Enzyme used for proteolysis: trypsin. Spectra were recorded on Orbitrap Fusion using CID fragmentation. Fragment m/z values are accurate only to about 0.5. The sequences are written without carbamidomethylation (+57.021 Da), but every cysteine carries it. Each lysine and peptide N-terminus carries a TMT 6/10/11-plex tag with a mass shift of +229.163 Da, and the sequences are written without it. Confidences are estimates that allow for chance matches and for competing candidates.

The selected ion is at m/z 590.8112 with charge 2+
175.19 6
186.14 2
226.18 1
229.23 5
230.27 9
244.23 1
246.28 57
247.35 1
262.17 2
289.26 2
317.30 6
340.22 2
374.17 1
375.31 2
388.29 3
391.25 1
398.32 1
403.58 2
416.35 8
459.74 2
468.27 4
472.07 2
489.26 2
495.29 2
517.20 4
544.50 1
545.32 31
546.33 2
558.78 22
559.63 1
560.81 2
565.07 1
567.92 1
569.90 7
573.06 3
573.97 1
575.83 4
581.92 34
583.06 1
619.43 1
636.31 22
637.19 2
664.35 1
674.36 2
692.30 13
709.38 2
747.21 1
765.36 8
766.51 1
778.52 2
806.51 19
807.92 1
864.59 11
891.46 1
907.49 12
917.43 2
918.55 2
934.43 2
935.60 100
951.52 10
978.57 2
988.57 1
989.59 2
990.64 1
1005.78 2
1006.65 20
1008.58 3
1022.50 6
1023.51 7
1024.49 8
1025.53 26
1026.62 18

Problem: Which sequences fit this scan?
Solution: SVEFNEAR - 99%

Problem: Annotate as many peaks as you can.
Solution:
ion	m/z
y1	175.19
y2-NH3	229.23
y2	246.28
a1	289.26
b1	317.30
a2	388.29
b2	416.35
y4	489.26
a3	517.20
b3	545.32
b3 iso1	546.33
p-H2O 2+	581.92
y5	636.31
y5 iso1	637.19
b4	692.30
y6	765.36
y6 iso1	766.51
b5	806.51
y7	864.59
a6	907.49
b6-H2O	917.43
b6	935.60
b7	1006.65

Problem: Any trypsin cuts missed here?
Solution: Missed cleavages: none.

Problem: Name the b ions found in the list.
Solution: b1, b2, b3, b4, b5, b6 and b7.

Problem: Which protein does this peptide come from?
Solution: Mitotic checkpoint protein BUB3.1 (PAPYR_1510, A0ABQ8UUT2), residues 97 to 104.